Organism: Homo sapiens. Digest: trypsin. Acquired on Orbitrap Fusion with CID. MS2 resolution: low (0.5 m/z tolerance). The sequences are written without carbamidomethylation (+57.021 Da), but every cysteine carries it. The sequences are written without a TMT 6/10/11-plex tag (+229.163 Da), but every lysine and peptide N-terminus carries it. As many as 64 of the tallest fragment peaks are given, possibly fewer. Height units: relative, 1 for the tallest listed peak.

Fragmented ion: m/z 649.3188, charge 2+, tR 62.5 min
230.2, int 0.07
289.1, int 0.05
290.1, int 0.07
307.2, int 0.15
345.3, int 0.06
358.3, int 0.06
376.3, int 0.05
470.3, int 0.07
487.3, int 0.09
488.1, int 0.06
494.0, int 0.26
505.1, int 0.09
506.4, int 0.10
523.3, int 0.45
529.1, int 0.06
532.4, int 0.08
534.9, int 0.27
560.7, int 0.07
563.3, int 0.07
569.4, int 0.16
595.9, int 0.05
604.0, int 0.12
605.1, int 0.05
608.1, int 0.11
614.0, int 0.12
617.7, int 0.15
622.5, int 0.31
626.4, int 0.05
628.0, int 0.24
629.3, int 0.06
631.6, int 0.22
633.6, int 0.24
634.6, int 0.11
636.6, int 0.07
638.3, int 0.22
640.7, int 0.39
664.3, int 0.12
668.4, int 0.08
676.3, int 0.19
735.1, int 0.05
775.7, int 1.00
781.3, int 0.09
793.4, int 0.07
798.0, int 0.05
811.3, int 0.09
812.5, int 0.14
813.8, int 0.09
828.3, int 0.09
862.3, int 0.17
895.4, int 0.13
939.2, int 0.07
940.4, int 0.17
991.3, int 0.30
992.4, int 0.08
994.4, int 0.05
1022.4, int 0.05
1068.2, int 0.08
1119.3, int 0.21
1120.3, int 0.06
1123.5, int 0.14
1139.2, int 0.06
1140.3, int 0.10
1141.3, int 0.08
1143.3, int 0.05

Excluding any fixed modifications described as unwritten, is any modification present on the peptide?
None.

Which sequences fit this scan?
EGFIVSEQC (confidence 99%)

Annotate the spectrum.
y2-H2O = 289.1 | y2-NH3 = 290.1 | y2 = 307.2 | y4-H2O = 505.1 | y4 = 523.3 | b3 = 563.3 | y5 = 622.5 | prec-H2O 2+ = 640.7 | b4 = 676.3 | b5 = 775.7 | b7 = 991.3 | b7 isotope = 992.4

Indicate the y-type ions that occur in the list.
y2, y4 and y5.

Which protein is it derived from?
Plexin domain-containing protein 2 (PLXDC2, Q6UX71), residues 521 to 529.